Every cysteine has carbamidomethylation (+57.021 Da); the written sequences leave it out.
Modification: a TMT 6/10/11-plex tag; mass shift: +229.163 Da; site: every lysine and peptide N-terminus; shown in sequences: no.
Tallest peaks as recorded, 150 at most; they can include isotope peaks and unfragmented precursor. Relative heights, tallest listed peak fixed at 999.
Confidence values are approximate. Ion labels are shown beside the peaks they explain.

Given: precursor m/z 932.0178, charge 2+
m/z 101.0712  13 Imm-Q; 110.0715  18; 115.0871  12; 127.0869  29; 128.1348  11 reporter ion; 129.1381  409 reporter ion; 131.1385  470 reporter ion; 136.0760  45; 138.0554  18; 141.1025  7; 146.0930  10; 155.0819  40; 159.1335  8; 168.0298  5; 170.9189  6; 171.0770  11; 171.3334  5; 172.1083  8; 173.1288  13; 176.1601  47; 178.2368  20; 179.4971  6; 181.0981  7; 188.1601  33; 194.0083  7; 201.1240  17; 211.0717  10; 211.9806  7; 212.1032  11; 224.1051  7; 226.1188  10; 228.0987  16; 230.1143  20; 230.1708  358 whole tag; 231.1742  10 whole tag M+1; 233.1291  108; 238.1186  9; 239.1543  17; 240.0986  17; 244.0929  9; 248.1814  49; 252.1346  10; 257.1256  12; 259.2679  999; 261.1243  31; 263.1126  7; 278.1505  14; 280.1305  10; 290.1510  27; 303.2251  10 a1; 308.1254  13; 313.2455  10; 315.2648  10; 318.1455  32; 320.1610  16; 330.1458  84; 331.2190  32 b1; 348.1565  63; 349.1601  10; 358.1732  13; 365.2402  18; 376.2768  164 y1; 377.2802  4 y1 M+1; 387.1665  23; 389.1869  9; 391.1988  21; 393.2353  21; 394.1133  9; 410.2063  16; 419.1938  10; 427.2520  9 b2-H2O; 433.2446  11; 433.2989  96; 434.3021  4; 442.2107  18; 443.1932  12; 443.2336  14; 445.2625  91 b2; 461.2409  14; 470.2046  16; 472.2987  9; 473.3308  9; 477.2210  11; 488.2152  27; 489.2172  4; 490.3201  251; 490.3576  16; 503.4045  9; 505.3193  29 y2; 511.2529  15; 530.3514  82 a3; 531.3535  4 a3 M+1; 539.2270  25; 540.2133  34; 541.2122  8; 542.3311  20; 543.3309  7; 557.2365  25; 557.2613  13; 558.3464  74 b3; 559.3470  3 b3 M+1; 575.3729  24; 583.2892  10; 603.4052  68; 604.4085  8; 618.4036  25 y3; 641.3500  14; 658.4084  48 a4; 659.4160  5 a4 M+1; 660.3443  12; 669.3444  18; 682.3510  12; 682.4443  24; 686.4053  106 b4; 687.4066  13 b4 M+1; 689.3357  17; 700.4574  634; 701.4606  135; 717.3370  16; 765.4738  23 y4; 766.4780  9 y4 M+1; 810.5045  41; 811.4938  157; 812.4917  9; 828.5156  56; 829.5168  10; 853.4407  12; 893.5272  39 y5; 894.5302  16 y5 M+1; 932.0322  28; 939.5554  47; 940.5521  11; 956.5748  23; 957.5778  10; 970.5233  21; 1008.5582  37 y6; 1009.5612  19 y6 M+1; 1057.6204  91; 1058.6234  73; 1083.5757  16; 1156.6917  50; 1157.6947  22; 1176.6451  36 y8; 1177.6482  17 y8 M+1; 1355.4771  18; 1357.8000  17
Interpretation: TNLQPAN(deam)QFIEK as its M+1 isotope 70% or TNLQ(deam)PAN(deam)QFIEK 15% or anything else 15%
The 1 Da shift has two readings: isotope or deamidation.
Protein's organism: Bacillus subtilis
Measured neutral mass: 1862.021 Da (M+1 peak)

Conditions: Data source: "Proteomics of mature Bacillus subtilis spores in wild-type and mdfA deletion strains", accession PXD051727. Organism(s): Bacillus subtilis PY79. Conditions of this sample: strain: PY79; material: mature spores; extract: high pH reversed-phase peptide fraction; fraction: 4. Proteins were digested with trypsin. MS used: Orbitrap Fusion.